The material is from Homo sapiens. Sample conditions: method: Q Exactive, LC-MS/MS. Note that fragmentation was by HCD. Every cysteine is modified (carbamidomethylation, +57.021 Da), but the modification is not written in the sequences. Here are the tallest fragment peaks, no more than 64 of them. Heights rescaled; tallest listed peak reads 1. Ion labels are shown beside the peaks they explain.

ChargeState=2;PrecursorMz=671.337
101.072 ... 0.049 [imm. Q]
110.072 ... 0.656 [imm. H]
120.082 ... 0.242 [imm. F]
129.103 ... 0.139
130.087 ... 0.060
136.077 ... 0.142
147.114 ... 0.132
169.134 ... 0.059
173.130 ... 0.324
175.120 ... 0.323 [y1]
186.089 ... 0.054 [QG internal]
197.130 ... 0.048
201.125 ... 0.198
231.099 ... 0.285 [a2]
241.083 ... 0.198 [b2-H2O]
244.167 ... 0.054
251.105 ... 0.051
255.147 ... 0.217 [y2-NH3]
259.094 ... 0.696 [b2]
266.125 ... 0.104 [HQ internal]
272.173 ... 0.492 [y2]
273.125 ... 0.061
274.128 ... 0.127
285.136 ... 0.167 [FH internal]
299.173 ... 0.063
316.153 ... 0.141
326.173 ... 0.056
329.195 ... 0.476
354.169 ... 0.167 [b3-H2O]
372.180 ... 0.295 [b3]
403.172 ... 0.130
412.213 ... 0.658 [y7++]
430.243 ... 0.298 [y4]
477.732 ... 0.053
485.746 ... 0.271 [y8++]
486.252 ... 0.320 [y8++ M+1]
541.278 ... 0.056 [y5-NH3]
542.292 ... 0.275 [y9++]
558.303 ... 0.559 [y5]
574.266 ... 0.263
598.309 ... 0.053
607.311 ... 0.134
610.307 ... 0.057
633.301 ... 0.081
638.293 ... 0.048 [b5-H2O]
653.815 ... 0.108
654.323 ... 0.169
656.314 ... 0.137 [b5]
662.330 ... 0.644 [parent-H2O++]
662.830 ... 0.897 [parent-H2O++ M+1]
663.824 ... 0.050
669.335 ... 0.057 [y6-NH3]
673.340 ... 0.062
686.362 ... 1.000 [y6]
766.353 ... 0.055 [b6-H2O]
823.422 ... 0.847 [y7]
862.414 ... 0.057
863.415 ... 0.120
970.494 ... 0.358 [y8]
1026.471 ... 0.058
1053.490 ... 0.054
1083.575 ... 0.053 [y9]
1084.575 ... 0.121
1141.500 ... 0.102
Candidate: EELFHQQGTPR
Estimated confidence: secure
Chemical formula: C58H88N18O19; Theoretical neutral mass: 1340.6473 Da; Intensity explained: 73%; Source protein: Lamin-B1 (LMNB1, P20700); Position in protein: 567-577; Organism: Homo sapiens; Measured neutral mass: 1340.659 Da; Stretches of unproven order: G8-T9